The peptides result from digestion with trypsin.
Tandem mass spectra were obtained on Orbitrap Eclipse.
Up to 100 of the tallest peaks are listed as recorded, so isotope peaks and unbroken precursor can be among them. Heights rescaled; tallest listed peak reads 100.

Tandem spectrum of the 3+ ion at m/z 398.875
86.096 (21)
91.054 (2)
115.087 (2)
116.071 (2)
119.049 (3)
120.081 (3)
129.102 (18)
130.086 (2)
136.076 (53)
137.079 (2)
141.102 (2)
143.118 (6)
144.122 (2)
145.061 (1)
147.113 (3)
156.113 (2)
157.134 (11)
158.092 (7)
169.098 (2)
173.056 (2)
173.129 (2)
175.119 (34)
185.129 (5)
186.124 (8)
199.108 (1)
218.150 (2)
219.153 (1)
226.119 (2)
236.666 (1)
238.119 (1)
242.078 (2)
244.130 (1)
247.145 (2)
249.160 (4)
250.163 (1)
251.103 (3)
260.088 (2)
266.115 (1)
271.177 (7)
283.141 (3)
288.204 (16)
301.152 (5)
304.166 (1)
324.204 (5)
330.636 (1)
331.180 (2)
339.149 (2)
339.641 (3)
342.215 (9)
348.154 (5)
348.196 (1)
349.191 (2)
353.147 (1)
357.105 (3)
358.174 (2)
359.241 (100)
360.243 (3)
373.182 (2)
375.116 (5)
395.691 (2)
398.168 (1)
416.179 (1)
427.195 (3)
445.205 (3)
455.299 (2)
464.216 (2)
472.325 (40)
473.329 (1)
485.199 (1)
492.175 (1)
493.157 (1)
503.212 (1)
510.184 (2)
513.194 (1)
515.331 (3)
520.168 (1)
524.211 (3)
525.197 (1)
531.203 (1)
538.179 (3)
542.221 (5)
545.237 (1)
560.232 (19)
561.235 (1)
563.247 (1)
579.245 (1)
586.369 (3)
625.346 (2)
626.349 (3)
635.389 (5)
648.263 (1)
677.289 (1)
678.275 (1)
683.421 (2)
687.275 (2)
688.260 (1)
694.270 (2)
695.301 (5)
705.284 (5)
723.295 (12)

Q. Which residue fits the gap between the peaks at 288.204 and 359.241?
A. A difference of 71.037 is observed; it matches alanine (A), residue mass 71.037.

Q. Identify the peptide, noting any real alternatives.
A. GKDGSDYIALR
ID confidence: firm, 99%

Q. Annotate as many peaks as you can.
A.
175.119 → y1
288.204 → y2
359.241 → y3
472.325 → y4
236.666 → y4++
635.389 → y5
186.124 → b2
301.152 → b3
358.174 → b4
445.205 → b5
560.232 → b6
723.295 → b7
158.092 → y1-NH3
271.177 → y2-NH3
342.215 → y3-NH3
455.299 → y4-NH3
169.098 → b2-NH3
283.141 → b3-H2O
427.195 → b5-H2O
542.221 → b6-H2O
705.284 → b7-H2O
353.147 → b7-H2O++
695.301 → a7
145.061 → GS internal
157.134 → IA-CO internal
173.056 → DG internal
185.129 → IA internal
242.078 → DGS-H2O internal
244.130 → KD internal
260.088 → DGS internal
375.116 → DGSD internal
86.096 → immonium L/I
136.076 → immonium Y
137.079 → immonium Y isotope
360.243 → y3 isotope
473.329 → y4 isotope
561.235 → b6 isotope

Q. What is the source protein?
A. 20 kDa chaperonin, chloroplastic (KIW84_040675, A0A9D4X7V9, Pisum sativum), residues 234 to 244.

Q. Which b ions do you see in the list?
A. b2, b3, b4, b5, b6 and b7.

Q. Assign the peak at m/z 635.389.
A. The peak at m/z 635.389 is assigned to y5, which represents the last 5 residues (YIALR), charge 1+.